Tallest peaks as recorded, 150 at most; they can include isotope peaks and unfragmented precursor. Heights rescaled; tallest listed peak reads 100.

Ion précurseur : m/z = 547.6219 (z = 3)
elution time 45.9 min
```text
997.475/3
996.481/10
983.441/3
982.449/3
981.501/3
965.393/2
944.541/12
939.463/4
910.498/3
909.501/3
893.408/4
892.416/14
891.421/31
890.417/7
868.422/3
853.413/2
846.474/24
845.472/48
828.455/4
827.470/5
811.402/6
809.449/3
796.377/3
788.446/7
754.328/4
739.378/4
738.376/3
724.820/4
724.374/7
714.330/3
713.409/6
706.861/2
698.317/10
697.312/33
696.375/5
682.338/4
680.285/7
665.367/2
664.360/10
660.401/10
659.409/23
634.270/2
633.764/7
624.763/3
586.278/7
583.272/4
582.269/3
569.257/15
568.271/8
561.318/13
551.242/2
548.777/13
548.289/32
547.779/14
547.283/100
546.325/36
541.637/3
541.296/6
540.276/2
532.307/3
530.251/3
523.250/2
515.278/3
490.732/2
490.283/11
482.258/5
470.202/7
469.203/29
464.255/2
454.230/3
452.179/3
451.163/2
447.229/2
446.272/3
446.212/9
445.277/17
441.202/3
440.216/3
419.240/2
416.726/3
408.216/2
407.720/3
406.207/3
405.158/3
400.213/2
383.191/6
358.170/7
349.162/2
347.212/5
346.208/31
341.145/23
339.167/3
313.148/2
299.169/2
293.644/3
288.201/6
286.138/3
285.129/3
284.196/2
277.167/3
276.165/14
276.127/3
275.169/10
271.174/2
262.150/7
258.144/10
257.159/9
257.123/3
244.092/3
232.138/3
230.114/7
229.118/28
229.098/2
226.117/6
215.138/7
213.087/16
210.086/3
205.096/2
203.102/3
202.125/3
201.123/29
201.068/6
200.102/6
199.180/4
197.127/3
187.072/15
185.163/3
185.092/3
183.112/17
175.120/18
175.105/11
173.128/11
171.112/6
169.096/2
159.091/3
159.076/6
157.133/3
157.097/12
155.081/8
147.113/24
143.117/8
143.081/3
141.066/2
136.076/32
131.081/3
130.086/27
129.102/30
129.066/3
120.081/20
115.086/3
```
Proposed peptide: LDPDQQVGELTVAQK
Posterior probability: 0.99
Modifications: none; Elemental formula: C70H117N19O26; Precursor mass error: +1.3 ppm; Bonds covered: 11 of 14; Neutral mass: 1639.844 Da; Order not shown by the fragments: L1-D2, P3-D4, L10-T11
Peak identities: y1-18 129.102, y1-17 130.086, y1 147.113, a2 201.123, a2+i 202.125, b2 229.118, y2-18 257.159, y2-17 258.144, y2 275.169, int(VGE) 286.138, int(VAQ) 299.169, int(PDQ) 341.145, y3 346.208, y3+i 347.212, b4 441.202, y4 445.277, int(PDQQ) 469.203, b5-18 551.242, int(PDQQV) 568.271, b5 569.257, y6 659.409, b6-17 680.285, b6 697.312, b6+i 698.317, y7 788.446, b7 796.377, y8 845.472, y8+i 846.474, y9 944.541, b9 982.449

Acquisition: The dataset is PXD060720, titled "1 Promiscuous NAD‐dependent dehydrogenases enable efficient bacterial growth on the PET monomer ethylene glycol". Sample organism: Paracoccus denitrificans SD1. Conditions of this sample: material: cells. Enzymatic digestion was performed using trypsin. Fragmentation: HCD; instrument: Orbitrap Exploris 480.